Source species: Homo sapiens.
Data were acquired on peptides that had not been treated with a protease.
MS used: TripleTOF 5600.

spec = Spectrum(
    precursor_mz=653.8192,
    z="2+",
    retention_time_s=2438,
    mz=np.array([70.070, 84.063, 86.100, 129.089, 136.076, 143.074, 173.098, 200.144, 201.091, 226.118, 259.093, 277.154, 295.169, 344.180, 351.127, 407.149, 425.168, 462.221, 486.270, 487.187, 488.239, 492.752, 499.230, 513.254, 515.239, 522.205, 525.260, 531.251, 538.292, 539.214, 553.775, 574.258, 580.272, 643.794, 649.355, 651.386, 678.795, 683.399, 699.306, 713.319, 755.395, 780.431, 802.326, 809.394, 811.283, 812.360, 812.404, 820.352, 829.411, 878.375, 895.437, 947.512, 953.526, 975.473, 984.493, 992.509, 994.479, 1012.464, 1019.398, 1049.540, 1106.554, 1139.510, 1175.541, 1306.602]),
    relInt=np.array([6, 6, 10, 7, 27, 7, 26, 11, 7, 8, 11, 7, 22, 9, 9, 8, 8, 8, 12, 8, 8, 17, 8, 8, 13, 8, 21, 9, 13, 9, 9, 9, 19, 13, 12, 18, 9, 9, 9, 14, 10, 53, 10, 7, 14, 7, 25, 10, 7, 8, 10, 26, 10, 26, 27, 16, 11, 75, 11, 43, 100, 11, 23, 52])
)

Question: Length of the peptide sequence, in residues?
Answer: The peptide is 12 residues long.

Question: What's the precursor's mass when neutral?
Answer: 1305.624 Da, found by subtracting 1.00728 from the m/z and multiplying the difference by 2.

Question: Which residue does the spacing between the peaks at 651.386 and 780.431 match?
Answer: For a gap of 129.045, the match is glutamate (E), with residue mass 129.043.

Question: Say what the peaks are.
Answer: 295.169: y2 +YI, 651.386: y5 +RSL, 780.431: y6 +E, 895.437: y7 +D, 992.509: y8 +P, 1049.540: y9 +G, 525.260: y9(2+), 1106.554: y10 +G, 553.775: y10(2+), 201.091: b2 +AE, 812.360: b8, 1012.464: b10 +SL, 1175.541: b11 +Y, 277.154: y2-H2O, 975.473: y8-NH3, 488.239: y8-NH3(2+), 994.479: b10-H2O, 486.270: int. ERSL, 136.076: imm. Y

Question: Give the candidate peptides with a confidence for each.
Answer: AEGGPDERSLYI (prob. 0.99)

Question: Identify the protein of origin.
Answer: Protein reprimo (RPRM, Q9NS64), residues 42 to 53.